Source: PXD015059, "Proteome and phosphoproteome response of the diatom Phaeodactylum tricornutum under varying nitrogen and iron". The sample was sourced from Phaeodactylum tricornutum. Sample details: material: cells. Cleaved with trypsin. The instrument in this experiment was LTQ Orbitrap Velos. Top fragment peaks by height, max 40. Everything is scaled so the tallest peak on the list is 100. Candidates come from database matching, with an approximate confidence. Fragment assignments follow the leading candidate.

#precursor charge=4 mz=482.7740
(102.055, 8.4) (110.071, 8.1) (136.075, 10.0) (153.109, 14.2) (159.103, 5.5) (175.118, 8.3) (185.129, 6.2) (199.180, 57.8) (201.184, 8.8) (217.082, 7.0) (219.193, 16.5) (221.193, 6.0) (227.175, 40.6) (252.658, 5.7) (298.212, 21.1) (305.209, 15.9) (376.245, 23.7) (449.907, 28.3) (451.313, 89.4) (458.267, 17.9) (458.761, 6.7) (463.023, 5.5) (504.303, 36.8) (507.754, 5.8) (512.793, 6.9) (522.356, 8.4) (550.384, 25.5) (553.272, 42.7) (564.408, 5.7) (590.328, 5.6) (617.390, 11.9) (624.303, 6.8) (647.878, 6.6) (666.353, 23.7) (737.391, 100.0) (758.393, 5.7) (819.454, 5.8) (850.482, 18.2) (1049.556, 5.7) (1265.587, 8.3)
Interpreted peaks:
- immonium E, 102.06
- cleaved tag, 305.21
- b(1), 376.25
- y(1), 451.31
- b(2), 504.30
- y(2), 550.38
- b(3), 617.39
- b(5), 819.45
- b(7), 1049.56
Peptide: (itraq8)-AQLSDTETDLVK(itraq8) [99%]
Mods: an iTRAQ 8-plex tag on the N-terminus and an iTRAQ 8-plex tag on K12
Precursor error: -2.8 ppm
Backbone bonds with an ion: 7 of 11
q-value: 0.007
Protein match: Acetyl-coa carboxylase (ACC1, B7G7S4)
Location: 980-991
Order not fixed by the main ion series: S4-D5, T6-E7, T8-L10